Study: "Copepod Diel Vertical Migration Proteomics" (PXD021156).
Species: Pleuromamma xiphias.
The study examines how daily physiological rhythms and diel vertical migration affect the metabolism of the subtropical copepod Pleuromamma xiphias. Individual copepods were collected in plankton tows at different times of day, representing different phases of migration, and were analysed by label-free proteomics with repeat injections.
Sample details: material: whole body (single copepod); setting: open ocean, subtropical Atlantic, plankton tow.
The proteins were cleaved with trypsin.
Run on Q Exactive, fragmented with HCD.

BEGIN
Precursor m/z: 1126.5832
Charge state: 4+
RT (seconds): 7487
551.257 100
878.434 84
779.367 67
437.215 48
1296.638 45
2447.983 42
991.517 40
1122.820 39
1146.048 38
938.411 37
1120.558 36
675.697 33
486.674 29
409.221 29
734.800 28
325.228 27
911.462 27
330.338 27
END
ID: LGEHNIDVLEGNEQFINAAK[Label:13C(6)]IITHPNFNGNTLDNDIM[Oxidation]LIK[Label:13C(6)] 0.60
Fragment ions: 551.257 is b5; 878.434 is b8; 779.367 is b7; 437.215 is b4; 991.517 is b9; 1120.558 is b10; 409.221 is a4